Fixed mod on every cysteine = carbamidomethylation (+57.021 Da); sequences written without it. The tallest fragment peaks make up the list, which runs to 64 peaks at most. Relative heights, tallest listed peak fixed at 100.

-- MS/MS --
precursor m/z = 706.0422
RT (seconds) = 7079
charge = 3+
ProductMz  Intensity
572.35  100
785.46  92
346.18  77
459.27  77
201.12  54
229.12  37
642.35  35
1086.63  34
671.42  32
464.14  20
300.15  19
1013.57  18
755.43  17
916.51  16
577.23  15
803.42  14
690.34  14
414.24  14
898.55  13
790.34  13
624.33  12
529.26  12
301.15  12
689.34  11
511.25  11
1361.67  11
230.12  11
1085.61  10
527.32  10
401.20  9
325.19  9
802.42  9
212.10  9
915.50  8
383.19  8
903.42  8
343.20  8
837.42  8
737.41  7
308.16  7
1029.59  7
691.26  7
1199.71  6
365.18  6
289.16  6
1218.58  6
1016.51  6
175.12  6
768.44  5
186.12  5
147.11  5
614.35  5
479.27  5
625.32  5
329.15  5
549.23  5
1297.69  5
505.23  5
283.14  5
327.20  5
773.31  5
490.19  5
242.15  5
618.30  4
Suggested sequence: DIATQLISNM(ox)DINVILGGGR [0.99]
Molecular formula: C89H154N26O31S | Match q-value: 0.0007
Fragment annotation: 175.12 [y(1)] | 289.16 [y(3)] | 346.18 [y(4)] | 459.27 [y(5)] | 572.35 [y(6)] | 671.42 [y(7)] | 785.46 [y(8)] | 898.55 [y(9)] | 1013.57 [y(10)] | 1361.67 [y(13)] | 229.12 [b(2)] | 300.15 [b(3)] | 401.20 [b(4)] | 529.26 [b(5)] | 642.35 [b(6)] | 755.43 [b(7)] | 1218.58 [b(11)] | 329.15 [y(4)-NH3] | 768.44 [y(8)-NH3] | 383.19 [b(4)-H2O] | 511.25 [b(5)-H2O] | 624.33 [b(6)-H2O] | 625.32 [b(6)-NH3] | 737.41 [b(7)-H2O] | 201.12 [a(2)] | 614.35 [a(6)] | 212.10 [internal TQ-H2O] | 230.12 [internal TQ] | 242.15 [internal QL] | 283.14 [internal ATQ-H2O] | 301.15 [internal ATQ] | 325.19 [internal TQL-H2O] | 327.20 [internal INV] | 343.20 [internal TQL] | 414.24 [internal IATQ] | 464.14 [internal SNM(ox)D] | 490.19 [internal NM(ox)DI]

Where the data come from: The protein sample was treated with trypsin for digestion. For these measurements the instrument was Q Exactive HF and fragmentation was done by HCD.